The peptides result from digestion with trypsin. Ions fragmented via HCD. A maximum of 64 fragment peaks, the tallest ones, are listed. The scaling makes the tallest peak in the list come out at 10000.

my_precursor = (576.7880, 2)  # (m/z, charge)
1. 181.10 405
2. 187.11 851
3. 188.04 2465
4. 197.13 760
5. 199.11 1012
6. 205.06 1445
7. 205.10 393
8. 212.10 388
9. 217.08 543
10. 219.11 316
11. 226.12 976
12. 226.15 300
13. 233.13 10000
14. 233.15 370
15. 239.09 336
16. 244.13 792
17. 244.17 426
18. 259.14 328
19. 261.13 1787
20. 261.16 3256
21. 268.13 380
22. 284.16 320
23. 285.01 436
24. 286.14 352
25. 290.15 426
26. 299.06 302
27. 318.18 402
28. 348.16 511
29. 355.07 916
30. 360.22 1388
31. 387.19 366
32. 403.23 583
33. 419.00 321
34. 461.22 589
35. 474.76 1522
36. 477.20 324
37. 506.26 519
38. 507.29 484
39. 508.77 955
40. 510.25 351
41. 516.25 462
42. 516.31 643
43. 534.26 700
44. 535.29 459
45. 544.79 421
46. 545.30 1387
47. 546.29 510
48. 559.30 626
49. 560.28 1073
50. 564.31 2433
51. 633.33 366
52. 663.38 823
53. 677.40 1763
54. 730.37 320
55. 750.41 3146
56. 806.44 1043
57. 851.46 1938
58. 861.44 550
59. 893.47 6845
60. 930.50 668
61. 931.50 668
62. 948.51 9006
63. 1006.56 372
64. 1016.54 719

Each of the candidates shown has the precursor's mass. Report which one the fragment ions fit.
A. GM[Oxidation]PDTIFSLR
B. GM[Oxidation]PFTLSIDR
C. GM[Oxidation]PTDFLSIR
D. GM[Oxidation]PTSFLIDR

The peptide is GM[Oxidation]PTSFLIDR (D). Matching the b and y ions to the spectrum gives 4 for A, 6 for B, 5 for C and 9 for D.

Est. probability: 0.99
What each peak is: b2 205.06, internal-PTS-18 268.13, internal-PTS 286.14, y2 290.15, y3 403.23, y8(2+) 474.76, y4 516.31, p-64(2+) 544.79, internal-PTSFL 546.29, y5 663.38, y6 750.41, y7 851.46, y8-18 930.50, y8-18 isotope 931.50, y8 948.51
Probable co-eluting peptide: M[Oxidation]ISELGFVNK/2 at m/z 577.30, with b2 261.13, y2 261.16, b3 348.16, y3 360.22, b4 477.20, y4 507.29, y5 564.31, y6 677.40, y7 806.44, y8 893.47, y9 1006.56